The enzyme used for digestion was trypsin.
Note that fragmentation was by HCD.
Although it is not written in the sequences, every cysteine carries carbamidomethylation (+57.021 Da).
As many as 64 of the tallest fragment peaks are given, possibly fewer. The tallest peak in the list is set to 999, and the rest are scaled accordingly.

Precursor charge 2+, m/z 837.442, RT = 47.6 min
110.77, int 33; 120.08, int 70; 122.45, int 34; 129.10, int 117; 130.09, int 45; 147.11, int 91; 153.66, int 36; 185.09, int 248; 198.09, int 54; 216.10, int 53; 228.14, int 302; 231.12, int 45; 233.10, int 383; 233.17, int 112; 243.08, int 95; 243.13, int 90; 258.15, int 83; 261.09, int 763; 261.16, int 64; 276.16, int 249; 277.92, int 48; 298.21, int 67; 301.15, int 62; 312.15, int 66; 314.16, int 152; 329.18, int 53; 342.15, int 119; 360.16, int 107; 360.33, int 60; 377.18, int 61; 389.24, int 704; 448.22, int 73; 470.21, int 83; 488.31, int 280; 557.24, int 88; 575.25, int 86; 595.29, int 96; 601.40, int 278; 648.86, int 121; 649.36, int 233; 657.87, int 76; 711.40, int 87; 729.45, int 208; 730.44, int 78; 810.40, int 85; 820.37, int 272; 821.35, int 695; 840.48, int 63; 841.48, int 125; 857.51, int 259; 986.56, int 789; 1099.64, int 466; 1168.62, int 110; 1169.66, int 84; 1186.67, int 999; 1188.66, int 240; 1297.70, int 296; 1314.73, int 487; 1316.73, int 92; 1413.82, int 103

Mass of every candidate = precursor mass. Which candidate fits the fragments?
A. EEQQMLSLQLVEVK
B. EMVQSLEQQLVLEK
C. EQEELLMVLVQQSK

It is B, EMVQSLEQQLVLEK. Series b and y, matched ions: 1 for A, 15 for B and 1 for C.

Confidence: 99%
Peak assignments: y1+ 147.11 | y2+ 276.16 | y3+ 389.24 | y4+ 488.31 | y5+ 601.40 | y6+ 729.45 | y7+ 857.51 | y8+ 986.56 | y9+ 1099.64 | y10+ 1186.67 | y11+ 1314.73 | y11++ 657.87 | b2+ 261.09 | b3+ 360.16 | b5+ 575.25 | y1-H2O+ 129.10 | y1-NH3+ 130.09 | y2-H2O+ 258.15 | y10-NH3+ 1169.66 | y11-NH3+ 1297.70 | y11-H2O++ 648.86 | b2-H2O+ 243.08 | b3-H2O+ 342.15 | b4-H2O+ 470.21 | b5-H2O+ 557.24 | a2+ 233.10 | QS-H2O internal 198.09 | QS internal 216.10 | VQ internal 228.14 | MV internal 231.12 | LE internal 243.13 | QSL internal 329.18